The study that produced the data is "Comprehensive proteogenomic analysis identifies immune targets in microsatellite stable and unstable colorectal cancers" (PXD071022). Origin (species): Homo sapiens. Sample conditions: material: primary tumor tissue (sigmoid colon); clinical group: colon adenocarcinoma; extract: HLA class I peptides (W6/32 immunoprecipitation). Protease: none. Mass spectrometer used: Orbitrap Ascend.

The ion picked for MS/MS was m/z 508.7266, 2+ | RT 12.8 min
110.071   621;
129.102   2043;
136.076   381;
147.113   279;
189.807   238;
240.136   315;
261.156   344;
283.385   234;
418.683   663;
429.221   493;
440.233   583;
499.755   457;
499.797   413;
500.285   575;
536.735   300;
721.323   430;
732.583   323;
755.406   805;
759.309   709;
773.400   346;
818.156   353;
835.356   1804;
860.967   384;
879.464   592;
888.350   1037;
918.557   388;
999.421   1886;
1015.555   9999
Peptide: KEGGPDHNY
Confidence in the match: confident, 99%
Modified residues: none | Calculated monoisotopic mass: 1015.4359 Da | Intensity explained: 20% | Organism: Homo sapiens | Measured neutral mass: 1015.439 Da | Order not fixed by the main ion series: G3-H7
Ion assignments: 110.071 = imm. H | 136.076 = imm. Y | 240.136 = b2-H2O | 721.323 = b7 | 759.309 = y7 | 835.356 = b8 | 888.350 = y8